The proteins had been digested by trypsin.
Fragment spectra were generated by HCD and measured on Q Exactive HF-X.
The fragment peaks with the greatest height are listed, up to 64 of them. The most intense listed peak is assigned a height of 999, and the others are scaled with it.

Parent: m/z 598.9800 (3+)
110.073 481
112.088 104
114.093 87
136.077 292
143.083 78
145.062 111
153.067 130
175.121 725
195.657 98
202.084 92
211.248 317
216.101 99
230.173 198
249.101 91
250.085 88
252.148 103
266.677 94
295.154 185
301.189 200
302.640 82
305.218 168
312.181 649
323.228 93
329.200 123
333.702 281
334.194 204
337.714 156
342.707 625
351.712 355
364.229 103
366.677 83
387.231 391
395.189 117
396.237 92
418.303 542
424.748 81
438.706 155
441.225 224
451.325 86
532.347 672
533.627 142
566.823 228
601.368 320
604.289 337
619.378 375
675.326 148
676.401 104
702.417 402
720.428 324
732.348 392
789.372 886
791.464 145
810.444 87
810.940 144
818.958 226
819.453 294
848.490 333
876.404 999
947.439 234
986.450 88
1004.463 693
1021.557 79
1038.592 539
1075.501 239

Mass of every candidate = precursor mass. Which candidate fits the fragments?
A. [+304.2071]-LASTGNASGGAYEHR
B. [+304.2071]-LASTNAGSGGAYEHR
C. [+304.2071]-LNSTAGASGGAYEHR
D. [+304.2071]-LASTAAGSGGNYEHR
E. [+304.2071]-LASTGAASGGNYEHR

[+304.2071]-LNSTAGASGGAYEHR, labeled C. Matched b and y ions per candidate: 15 for A, 15 for B, 20 for C, 6 for D and 6 for E.

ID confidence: near certain
Assignments:
- 110.073: Imm-H
- 112.088: Imm-R-NH3
- 136.077: Imm-Y
- 145.062: SG internal
- 175.121: y1
- 202.084: NS internal
- 216.101: GAS internal
- 295.154: y2-NH3
- 305.218: cleaved tag
- 312.181: y2
- 366.677: y6^2+
- 395.189: y7^2+
- 418.303: b1
- 438.706: y8^2+
- 441.225: y3
- 532.347: b2
- 601.368: b3-H2O
- 604.289: y4
- 619.378: b3
- 675.326: y5
- 702.417: b4-H2O
- 720.428: b4
- 732.348: y6
- 789.372: y7
- 791.464: b5
- 848.490: b6
- 876.404: y8
- 947.439: y9
- 986.450: y10-H2O
- 1004.463: y10
- 1075.501: y11